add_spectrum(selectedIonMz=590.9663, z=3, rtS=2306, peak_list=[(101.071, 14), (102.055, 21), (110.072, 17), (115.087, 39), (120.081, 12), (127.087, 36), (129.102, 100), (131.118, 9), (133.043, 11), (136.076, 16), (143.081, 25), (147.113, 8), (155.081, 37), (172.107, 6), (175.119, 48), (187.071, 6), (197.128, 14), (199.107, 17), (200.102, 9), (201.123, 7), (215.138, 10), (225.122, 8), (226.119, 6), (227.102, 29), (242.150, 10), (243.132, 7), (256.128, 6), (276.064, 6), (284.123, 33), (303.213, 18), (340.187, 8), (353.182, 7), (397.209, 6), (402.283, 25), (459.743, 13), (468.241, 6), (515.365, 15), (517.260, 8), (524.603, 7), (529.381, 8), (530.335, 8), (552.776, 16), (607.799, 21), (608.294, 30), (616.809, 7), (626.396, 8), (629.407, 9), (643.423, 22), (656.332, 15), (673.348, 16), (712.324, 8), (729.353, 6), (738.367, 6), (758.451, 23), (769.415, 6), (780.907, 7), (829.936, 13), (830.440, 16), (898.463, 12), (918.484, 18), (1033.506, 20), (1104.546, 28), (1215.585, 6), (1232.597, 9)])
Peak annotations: y1 175.12 | y2 303.21 | y3 402.28 | y4 515.37 | y5 643.42 | y6 758.45 | y7 918.48 | y7^2+ 459.74 | y8 1033.51 | y8^2+ 517.26 | y9 1104.55 | y9^2+ 552.78 | y10 1232.60 | y10^2+ 616.81 | y11^2+ 673.35 | y13^3+ 524.60 | b2 143.08 | b3 200.10 | y5-NH3 626.40 | y10-NH3 1215.59 | y10-H2O^2+ 607.80 | y10-NH3^2+ 608.29 | y12-NH3^2+ 729.35 | a2 115.09 | a3 172.11 | GP-CO internal 127.09 | GP internal 155.08 | AD internal 187.07 | PE-CO internal 199.11 | EL-CO internal 215.14 | EL-H2O internal 225.12 | AGP internal 226.12 | PE internal 227.10 | LQ internal 242.15 | EL internal 243.13 | DC[Carbamidomethyl] internal 276.06 | GPE internal 284.12 | PEL internal 340.19 | GPEL internal 397.21 | PELQ internal 468.24 | Q immonium 101.07 | E immonium 102.06 | C(cam) immonium 133.04
Hits:
1. AAGPELQADC[Carbamidomethyl]DQIVKR (prob. 99%)
Theoretical neutral mass: 1769.8730 Da
Explained intensity: 70%
Bonds covered: 13 of 15

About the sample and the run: Organism: Homo sapiens. The sample: material: peripheral blood mononuclear cells; treatment: inflammatory stimulation plus dexamethasone; extract: nuclear proteins; method: Q Exactive LC-MS/MS. Protease: trypsin. Ion dissociation was performed by HCD.